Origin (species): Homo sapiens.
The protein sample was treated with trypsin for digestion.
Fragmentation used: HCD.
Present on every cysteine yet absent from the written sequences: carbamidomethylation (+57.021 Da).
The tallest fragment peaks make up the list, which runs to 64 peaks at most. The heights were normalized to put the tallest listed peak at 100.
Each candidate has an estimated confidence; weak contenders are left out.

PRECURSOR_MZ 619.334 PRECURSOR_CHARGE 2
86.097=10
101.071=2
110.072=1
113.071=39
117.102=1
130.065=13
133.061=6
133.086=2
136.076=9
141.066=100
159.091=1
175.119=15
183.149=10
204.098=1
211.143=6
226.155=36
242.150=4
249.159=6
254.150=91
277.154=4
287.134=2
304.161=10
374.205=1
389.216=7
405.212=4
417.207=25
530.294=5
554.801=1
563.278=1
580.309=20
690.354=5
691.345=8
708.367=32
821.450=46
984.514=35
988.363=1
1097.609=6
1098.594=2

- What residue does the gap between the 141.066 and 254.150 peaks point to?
  The two peaks differ by 113.084; this matches leucine or isoleucine (L/I), residue mass 113.084.

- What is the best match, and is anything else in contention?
  [Carbamyl]-PLYLQYLER - 99%

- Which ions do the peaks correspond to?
  86.10 is immonium L/I, 101.07 is immonium Q, 113.07 is a1, 136.08 is immonium Y, 141.07 is b1, 175.12 is y1, 226.16 is a2, 242.15 is int(LQ), 249.16 is int(LY-CO), 254.15 is b2, 277.15 is int(LY), 287.13 is y2-NH3, 304.16 is y2, 389.22 is a3, 405.21 is int(YLQ), 530.29 is b4, 563.28 is y4-NH3, 580.31 is y4, 690.35 is y5-H2O, 691.35 is y5-NH3, 708.37 is y5, 821.45 is y6, 984.51 is y7

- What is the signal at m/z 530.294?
  m/z 530.294 = b4; the first 4 residues (PLYL), charge 1+.

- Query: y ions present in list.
  y1, y2, y4, y5, y6 and y7.

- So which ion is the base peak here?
  The peak at m/z 141.066 is assigned to b1, which represents the first residue (P), charge 1+.